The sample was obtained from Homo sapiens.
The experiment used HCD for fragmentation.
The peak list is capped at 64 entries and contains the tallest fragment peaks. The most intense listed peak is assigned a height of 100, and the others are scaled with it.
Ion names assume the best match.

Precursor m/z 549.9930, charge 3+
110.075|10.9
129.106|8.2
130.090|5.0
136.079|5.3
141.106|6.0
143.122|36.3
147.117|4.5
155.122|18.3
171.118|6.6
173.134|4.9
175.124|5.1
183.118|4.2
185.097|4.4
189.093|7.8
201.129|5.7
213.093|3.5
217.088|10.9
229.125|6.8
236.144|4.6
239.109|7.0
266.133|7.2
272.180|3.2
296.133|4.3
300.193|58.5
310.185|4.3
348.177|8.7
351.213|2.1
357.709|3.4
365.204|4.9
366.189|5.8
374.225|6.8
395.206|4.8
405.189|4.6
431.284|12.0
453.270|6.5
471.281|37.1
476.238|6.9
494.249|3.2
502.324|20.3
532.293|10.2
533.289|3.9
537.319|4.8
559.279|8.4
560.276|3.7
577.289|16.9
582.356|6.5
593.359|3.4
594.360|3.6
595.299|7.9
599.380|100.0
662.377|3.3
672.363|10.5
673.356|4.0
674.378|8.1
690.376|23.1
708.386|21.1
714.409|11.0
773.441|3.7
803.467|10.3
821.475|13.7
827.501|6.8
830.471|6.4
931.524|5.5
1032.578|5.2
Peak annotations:
b3^2 +KVH 183.118
b7 821.475
b7-18 803.467
b9-17 1032.578
Putative peptide: KVHQ(deam)TLILDPAQRK
How sure: tentative
Other possibilities: KVHQTLILDPAQRK picked at isotope +1 (doubtful)
Neutral mass: 1646.957 Da